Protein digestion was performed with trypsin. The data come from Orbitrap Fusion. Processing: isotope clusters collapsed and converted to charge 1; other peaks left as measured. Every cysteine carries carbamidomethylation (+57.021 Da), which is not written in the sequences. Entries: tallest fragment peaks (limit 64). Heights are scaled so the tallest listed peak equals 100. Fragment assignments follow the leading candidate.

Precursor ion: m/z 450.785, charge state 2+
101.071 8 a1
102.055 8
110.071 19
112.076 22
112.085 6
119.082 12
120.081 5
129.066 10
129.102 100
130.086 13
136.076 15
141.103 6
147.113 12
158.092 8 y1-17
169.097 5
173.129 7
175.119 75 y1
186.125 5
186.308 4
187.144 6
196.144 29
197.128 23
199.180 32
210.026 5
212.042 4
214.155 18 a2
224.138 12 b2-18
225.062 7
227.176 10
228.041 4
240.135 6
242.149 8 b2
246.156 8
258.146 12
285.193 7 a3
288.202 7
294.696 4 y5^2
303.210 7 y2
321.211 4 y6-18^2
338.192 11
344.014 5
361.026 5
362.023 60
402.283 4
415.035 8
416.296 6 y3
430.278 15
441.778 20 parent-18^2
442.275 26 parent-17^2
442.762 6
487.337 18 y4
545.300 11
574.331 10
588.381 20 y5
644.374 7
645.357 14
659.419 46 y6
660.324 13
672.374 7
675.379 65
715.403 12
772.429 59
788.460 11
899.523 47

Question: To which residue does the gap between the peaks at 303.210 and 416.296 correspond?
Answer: The gap is 113.086, which matches leucine or isoleucine (L/I), residue mass 113.084.

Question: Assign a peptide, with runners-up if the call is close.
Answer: QLATAIKR 99%

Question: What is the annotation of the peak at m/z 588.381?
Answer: The annotation at m/z 588.381 is y5, which stands for the last 5 residues (TAIKR), charge 1+.